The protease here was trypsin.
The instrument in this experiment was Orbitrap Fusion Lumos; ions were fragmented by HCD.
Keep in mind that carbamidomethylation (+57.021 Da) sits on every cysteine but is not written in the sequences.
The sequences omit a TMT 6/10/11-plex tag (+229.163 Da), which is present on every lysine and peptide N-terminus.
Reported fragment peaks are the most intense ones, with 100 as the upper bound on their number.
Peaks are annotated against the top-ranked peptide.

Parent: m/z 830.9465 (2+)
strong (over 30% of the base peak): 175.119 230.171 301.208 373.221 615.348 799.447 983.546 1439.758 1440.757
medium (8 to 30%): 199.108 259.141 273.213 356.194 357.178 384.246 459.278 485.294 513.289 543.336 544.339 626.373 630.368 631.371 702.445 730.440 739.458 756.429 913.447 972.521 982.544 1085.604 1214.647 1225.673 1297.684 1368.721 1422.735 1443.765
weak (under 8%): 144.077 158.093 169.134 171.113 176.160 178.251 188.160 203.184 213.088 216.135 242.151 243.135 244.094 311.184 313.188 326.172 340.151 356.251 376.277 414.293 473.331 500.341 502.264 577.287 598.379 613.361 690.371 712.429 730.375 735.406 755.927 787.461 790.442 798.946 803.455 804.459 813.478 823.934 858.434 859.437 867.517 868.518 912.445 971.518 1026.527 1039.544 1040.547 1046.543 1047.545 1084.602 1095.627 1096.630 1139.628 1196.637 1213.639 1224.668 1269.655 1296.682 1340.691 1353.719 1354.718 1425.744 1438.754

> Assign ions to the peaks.
y1 175.119
y3 373.221
y4 502.264
y5 615.348
y6 730.375
y7 858.434
y8 971.518
y9 1084.602
y10 1213.639
b1 301.208
b3 577.287
b4 690.371
b5 803.455
b7 1046.543
y1-NH3 158.093
y2-NH3 259.141
y3-NH3 356.194
y6-NH3²⁺ 357.178
y11-CH4SO 1296.682
b2-CH4SO 384.246
b3-CH4SO 513.289
b4-CH4SO 626.373
b5-CH4SO 739.458
b6-CH4SO 867.517
b7-CH4SO 982.544
b8-CH4SO 1095.627
b9-CH4SO 1224.668
a1 273.213
precursor-CH4SO²⁺ 798.946
tag ion 230.171
y7 13C 859.437
b6-CH4SO 13C 868.518

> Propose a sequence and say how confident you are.
AM[Oxidation]EILQDLEPTR
Probability correct: 0.99

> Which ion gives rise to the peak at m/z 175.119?
The ion observed at m/z 175.119 is y1. It represents the last residue (R), charge 1+.

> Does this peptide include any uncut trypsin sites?
None present.

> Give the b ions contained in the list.
b1, b3, b4, b5 and b7.